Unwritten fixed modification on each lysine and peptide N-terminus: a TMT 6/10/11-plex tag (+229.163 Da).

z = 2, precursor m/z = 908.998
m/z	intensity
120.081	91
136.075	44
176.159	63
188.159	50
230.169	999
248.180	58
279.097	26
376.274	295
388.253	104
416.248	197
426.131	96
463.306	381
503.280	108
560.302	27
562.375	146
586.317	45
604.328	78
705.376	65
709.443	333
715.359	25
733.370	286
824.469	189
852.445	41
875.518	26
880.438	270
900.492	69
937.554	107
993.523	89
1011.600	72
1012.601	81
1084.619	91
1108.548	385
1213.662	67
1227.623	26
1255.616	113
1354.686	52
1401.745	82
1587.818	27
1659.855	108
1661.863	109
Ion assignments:
376.274 y1 +K
463.306 y2 +S
562.375 y3 +V
709.443 y4 +F
824.469 y5 +D
937.554 y6 +I
1084.619 y7 +F
1213.662 y8 +E
1401.745 y10 +ST
416.248 b1 +W
503.280 b2 +S
604.328 b3 +T
733.370 b4 +E
880.438 b5 +F
993.523 b6 +I
1108.548 b7 +D
1255.616 b8 +F
1354.686 b9 +V
586.317 b3-H2O
715.359 b4-H2O
388.253 a1
705.376 a4
852.445 a5
1227.623 a8
120.081 immonium F
230.169 cleaved tag
Match: WSTEFIDFVSK (confident)
Mods: only the fixed ones
Calculated monoisotopic mass: 1815.9813 Da
Backbone bonds with an ion: 10 of 10
Protein: Serine/threonine-protein kinase hippo (hpo, Q8T0S6)
Protein's organism: Drosophila melanogaster
Order not shown by the fragments: none

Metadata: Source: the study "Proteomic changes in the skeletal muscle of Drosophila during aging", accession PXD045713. Taxon: Drosophila melanogaster. Digestion enzyme: trypsin. MS instrument: Orbitrap Fusion | fragmentation: HCD.